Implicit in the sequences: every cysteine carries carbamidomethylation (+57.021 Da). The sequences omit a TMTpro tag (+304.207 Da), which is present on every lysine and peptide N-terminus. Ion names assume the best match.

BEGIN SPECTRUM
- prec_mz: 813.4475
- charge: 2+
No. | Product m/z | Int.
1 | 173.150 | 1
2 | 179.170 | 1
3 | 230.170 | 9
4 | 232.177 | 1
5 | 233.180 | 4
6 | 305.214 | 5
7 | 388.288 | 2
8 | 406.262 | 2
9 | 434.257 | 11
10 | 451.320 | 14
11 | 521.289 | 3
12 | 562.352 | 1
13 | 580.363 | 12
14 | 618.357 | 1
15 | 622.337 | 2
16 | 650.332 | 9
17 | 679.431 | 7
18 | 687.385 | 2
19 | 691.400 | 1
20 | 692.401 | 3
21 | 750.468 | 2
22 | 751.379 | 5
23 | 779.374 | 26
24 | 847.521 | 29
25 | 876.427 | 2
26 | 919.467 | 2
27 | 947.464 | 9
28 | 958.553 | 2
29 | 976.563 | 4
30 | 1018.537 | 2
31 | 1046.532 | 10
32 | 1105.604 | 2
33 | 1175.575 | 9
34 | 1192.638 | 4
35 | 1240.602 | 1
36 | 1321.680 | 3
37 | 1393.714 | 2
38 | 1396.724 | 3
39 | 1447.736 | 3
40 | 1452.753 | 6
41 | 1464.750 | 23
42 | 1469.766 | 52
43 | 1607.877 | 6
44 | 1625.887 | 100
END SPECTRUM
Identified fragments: 451.320 [y1], 580.363 [y2], 679.431 [y3], 750.468 [y4], 847.521 [y5], 976.563 [y6], 1105.604 [y7], 1192.638 [y8], 434.257 [b1], 521.289 [b2], 650.332 [b3], 779.374 [b4], 876.427 [b5], 947.464 [b6], 1046.532 [b7], 1175.575 [b8], 562.352 [y2-H2O], 958.553 [y6-H2O], 406.262 [a1], 622.337 [a3], 751.379 [a4], 919.467 [a6], 1018.537 [a7], 1625.887 [precursor], 305.214 [intact tag]
Rank 1: ESEEPAVEK [99%]
Elemental formula: C58[13C]14H118N12[15N]4O25
Bonds covered: 8 of 8
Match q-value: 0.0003
Residues the ladder does not order: none

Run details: Taxonomy: Python bivittatus. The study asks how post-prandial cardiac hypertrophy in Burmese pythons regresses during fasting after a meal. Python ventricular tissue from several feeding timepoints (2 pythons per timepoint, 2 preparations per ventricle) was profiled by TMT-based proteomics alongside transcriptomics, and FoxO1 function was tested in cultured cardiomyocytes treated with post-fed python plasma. Recorded for this sample: material: heart ventricle tissue; mixed: pooled feeding timepoints (TMT multiplex). Proteolysis: trypsin. The instrument used was Q Exactive HF-X. These are deconvoluted peaks, so an ion of higher charge, the precursor included, can appear at its 1+ m/z.